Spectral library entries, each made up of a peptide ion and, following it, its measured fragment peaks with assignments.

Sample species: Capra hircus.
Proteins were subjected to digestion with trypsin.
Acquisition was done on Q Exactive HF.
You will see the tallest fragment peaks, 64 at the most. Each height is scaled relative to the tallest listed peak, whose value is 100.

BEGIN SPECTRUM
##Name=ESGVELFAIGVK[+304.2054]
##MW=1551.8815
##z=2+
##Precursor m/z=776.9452
#MZ	Rel. Int.	annotation
102.055	15	a1
110.071	14
129.103	71
136.076	10
139.087	13
141.093	15
145.101	13
147.110	39
149.117	11
155.081	13
157.097	21
159.105	14
181.061	31
195.112	9
197.129	9
199.071	14	b2-H2O
201.182	50
203.184	52
205.190	31
210.087	21
212.103	15
215.141	10
219.192	42
221.194	37
223.201	20
227.415	27
229.120	12
233.165	21
236.145	9
243.135	12
244.130	19	int. SGV
256.093	24	b3-H2O
261.162	12
274.103	37	b3
286.142	13	int. GVE
305.208	22
309.155	15
324.155	14
327.167	67
345.178	21	a4
355.161	41	b4-H2O
372.187	15
373.173	28	b4
374.229	48
389.220	9	int. FAIG
406.206	12
421.210	18
451.314	100	y1
484.204	28	b5-H2O
486.258	9
534.293	12
548.369	32
549.380	9
550.381	22	y2
587.888	23
597.289	11	b6-H2O
607.405	91	y3
615.303	8	b6
720.490	43	y4
791.522	48	y5
938.597	29	y6
1051.683	12	y7
1174.765	8
1180.728	12	y8
END SPECTRUM
Conf.: 0.99

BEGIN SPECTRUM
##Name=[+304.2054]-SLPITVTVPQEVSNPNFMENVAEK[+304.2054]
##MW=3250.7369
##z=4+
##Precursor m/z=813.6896
#MZ	Rel. Int.	annotation
104.053	7	M immonium
139.087	8
141.093	6
147.108	13
167.081	8
173.128	22	int. TV-CO
183.113	16	int. TV-H2O
198.123	8	int. PQ-CO
201.123	7	int. TV
201.182	16
203.184	13
205.190	11
212.103	25	int. NP
219.193	17
221.194	14
223.200	8
226.118	45	int. PQ
227.425	8
278.114	7
284.160	40
294.182	16	int. PIT-H2O
301.692	27
305.209	13	whole tag
312.193	8	int. PIT
355.161	54	int. PQE
359.171	13	int. PNF
374.230	12
392.241	26	b1
399.753	18
408.758	24
449.288	9
451.314	41	y1
454.229	23	int. VPQE
477.330	13	a2
487.314	22	b2-H2O
494.295	9
499.812	13
505.324	100	b2
507.239	8
508.816	10
523.254	7
541.262	7	int. PQEVS
562.350	6	y2-H2O
580.356	26	y2
602.380	6	b3
620.266	7
638.284	7
651.393	61	y3
655.306	15	int. PQEVSN
687.467	12	a4
715.461	71	b4
750.463	8	y4
798.498	29	b5-H2O
816.507	37	b5
864.509	12	y5
866.390	6
915.579	14	b6
993.547	10	y6
998.615	47	b7-H2O
1016.630	18	b7
1097.691	12	b8-H2O
1115.696	12	b8
1124.593	7	y7
1482.759	9	y10
END SPECTRUM
Conf.: 0.99

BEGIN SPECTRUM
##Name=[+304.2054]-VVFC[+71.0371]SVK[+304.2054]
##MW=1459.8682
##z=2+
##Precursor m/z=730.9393
#MZ	Rel. Int.	annotation
105.250	5
110.071	12
129.102	8
136.076	8
139.086	18
141.092	39
141.105	10
143.108	11
145.101	30
147.060	5
147.109	54
149.117	15
157.097	11
159.104	23
163.111	21
165.119	12
171.068	8
171.157	5
171.186	6
201.183	71
203.184	59
205.191	30
219.194	32
221.195	33
223.201	15
227.430	20
232.144	6
262.670	6
294.129	8
304.224	19
305.207	35
317.177	5
319.187	25
376.282	18	a1
391.145	7
404.277	100	b1
434.252	22
451.315	44	y1
468.257	6
501.572	6
503.345	44	b2
548.352	8
550.380	8	y2
614.282	8
615.279	12
622.409	7	a3
637.409	10	y3
650.411	15	b3
760.383	7
788.470	6
796.458	7	a4
811.462	10	y4
824.470	7	b4
893.472	10	b5-H2O
958.536	15	y5
982.564	6	a6
1010.551	8	b6
1057.599	10	y6
1156.653	27
1157.618	9
1296.752	7
END SPECTRUM
Conf.: 0.90